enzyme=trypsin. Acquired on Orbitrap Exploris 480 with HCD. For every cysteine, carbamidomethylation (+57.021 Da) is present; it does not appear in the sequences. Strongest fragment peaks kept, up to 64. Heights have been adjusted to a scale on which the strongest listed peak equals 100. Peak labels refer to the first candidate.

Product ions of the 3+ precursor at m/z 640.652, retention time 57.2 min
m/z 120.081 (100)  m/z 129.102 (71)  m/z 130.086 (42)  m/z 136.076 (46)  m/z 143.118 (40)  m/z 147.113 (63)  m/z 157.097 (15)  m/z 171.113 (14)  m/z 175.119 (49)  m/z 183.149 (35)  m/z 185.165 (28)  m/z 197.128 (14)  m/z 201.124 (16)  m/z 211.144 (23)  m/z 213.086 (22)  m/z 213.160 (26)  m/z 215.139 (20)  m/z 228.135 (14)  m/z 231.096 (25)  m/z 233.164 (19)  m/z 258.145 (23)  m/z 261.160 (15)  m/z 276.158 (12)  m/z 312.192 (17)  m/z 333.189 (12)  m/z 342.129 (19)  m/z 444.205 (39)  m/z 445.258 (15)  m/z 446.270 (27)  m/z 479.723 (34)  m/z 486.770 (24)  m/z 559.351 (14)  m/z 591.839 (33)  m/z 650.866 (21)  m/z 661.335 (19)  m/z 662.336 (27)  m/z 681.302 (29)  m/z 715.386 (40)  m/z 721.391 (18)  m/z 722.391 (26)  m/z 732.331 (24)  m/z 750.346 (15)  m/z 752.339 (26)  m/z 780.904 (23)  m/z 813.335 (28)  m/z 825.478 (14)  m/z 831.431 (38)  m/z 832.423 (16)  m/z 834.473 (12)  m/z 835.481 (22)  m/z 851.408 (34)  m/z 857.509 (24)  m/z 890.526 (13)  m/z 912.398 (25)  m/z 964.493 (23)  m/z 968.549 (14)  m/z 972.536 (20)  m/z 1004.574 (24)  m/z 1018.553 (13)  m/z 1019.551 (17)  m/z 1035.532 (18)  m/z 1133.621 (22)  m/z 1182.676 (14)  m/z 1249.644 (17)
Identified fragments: y_1+ (175.119) | y_12++ (715.386) | y_14++ (831.431) | b_11++ (681.302) | y_4+ (446.270) | a_2+ (231.096) | y_13++ (780.904) | y_11++ (650.866) | b_3-H2O+ (342.129) | y_5+ (559.351) | y_3+ (333.189)
Call: EETMEEDRLDLILASR
Probability: 99%
Runners-up: none close
Mods: none | Chemical formula: C79H134N22O31S | Theoretical neutral mass: 1918.9306 Da | Bonds covered: 8 of 15 | Stretches of unproven order: E6-L11, A14-S15